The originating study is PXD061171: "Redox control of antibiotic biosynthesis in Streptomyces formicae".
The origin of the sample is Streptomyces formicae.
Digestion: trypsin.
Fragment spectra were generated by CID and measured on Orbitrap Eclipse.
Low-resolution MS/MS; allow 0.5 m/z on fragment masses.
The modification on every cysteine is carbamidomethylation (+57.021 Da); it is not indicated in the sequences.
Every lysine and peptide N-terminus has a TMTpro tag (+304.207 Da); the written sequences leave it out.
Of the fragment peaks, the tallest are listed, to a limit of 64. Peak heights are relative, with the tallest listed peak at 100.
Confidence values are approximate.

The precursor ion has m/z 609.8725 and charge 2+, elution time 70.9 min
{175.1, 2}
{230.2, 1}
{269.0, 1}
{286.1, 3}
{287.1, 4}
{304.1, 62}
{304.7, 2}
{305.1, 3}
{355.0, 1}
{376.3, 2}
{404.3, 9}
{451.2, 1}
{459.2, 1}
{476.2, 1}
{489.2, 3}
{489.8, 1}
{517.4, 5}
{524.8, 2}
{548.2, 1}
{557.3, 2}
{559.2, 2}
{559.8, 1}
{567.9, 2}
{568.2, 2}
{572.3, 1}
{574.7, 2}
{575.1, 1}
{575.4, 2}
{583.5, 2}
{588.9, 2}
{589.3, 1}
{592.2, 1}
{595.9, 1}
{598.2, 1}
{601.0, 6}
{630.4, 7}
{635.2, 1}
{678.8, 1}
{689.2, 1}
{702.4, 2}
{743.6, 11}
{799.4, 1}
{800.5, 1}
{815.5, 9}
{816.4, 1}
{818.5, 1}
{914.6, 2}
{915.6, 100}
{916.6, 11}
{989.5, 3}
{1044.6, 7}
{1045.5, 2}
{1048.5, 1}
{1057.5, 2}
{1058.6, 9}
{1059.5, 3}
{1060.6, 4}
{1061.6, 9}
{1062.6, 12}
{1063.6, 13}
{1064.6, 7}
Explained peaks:
175.1	y1
304.1	y2
702.4	y6
815.5	y7
404.3	b1
517.4	b2
630.4	b3
743.6	b4
915.6	b6
1044.6	b7
287.1	y2-NH3
376.3	a1
489.2	a2
601.0	prec-H2O++
816.4	y7 M+1
916.6	b6 M+1
1045.5	b7 M+1
Candidate peptides:
1) VILIGDER 99%
Elemental formula: C48[13C]7H96N12[15N]2O16; Calculated mass: 1217.7304 Da; Explained intensity: 68%; Backbone bonds with an ion: 6 of 7; Measured neutral mass: 1217.730 Da; Stretches of unproven order: G5-D6